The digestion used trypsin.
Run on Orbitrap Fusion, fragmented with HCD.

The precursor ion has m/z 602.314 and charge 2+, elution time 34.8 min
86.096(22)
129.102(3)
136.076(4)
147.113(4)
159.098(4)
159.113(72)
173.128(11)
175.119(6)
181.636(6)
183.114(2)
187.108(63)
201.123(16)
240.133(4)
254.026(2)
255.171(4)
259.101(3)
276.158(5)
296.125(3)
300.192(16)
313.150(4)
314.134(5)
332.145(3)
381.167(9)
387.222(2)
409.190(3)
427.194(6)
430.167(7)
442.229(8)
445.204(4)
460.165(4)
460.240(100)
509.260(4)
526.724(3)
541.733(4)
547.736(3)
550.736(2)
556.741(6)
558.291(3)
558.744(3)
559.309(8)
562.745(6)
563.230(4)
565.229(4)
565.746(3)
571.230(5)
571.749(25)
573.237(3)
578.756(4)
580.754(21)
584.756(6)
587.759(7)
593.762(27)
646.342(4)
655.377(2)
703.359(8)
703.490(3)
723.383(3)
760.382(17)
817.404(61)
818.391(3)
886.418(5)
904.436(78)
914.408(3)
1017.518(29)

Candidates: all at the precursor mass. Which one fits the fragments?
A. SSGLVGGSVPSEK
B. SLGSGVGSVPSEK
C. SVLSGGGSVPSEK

C, sequence SVLSGGGSVPSEK.

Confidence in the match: 99%
Fragment ions: 147.113 is y1, 276.158 is y2, 460.240 is y4, 559.309 is y5, 646.342 is y6, 703.359 is y7, 760.382 is y8, 817.404 is y9, 904.436 is y10, 1017.518 is y11, 509.260 is y11 2+, 187.108 is b2, 300.192 is b3, 387.222 is b4, 558.291 is b7, 129.102 is y1-H2O, 442.229 is y4-H2O, 886.418 is y10-H2O, 159.113 is a2, 173.128 is int. LS-CO, 183.114 is int. LS-H2O, 201.123 is int. LS, 259.101 is int. SGGG, 296.125 is int. PSE-H2O, 314.134 is int. PSE, 86.096 is immonium L/I